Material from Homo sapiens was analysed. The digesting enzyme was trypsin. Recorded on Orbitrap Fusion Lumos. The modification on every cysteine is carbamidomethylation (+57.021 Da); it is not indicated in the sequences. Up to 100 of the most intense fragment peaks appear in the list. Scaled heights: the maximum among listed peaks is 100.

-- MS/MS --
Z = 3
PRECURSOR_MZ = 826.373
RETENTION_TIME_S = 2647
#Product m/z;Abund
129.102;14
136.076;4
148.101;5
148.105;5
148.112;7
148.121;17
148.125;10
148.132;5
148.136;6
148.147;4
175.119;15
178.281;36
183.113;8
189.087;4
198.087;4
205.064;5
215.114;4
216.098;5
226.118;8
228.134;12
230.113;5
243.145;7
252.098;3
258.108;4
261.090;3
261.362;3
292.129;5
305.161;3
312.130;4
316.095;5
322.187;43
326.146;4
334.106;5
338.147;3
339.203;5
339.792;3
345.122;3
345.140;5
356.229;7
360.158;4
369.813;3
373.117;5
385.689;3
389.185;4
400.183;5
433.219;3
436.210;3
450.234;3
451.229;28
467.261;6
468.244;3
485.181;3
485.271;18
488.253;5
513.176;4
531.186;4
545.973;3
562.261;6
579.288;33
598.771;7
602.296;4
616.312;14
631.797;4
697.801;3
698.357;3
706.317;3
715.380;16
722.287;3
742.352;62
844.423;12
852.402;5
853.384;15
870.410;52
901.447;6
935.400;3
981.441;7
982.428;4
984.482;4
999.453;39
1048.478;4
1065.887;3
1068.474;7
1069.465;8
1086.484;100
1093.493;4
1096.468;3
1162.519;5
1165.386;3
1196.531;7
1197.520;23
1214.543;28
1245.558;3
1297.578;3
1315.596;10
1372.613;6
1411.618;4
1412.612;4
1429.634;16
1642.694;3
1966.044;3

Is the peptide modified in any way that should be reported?
Yes, this peptide carries oxidation on M9.

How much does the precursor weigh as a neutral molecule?
Computed: 2476.097 Da. Method: (m/z − 1.00728) × 3.

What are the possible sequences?
LNKEMVEGM[+15.9949]GGTQSEQYQEFR - 99%

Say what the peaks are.
1086.484 is y8, 742.352 is y5, 870.410 is y6, 322.187 is y2, 999.453 is y7, 579.288 is y4, 451.229 is y3, 1214.543 is y9, 1197.520 is y9-NH3, 485.271 is b4, 1429.634 is y12, 715.380 is b6, 853.384 is y6-NH3, 175.119 is y1, 616.312 is b5, 844.423 is b7, 228.134 is b2, 1315.596 is y10, 226.118 is y3^2, 1069.465 is y8-NH3, 598.771 is y9-H2O^2, 981.441 is y7-H2O, 356.229 is b3, 243.145 is internal NK, 1068.474 is y8-H2O, 1196.531 is y9-H2O, 467.261 is b4-H2O, 901.447 is b8, 1372.613 is y11, 562.261 is y4-NH3, 334.106 is internal EGM[+15.9949], 852.402 is y6-H2O, 339.203 is b3-NH3, 488.253 is internal KEMV, 216.098 is internal QS, 316.095 is internal EGM[+15.9949]-H2O, 292.129 is internal QY, 205.064 is internal GM[+15.9949], 230.113 is internal TQ, 1162.519 is b11, 345.140 is internal QSE, 198.087 is internal QS-H2O, 360.158 is internal EMV, 389.185 is internal KEM, 982.428 is y7-NH3, 1412.612 is y12-NH3, 258.108 is internal EQ, 984.482 is b9-CH4SO, 136.076 is immonium Y, 1411.618 is y12-H2O, 1048.478 is b9, 1245.558 is b12-H2O, 706.317 is y12-H2O^2, 468.244 is b4-NH3, 1297.578 is y10-H2O, 261.090 is internal EM, 698.357 is b6-NH3, 305.161 is y2-NH3, 433.219 is y3-H2O

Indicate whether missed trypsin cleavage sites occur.
1 (after K3).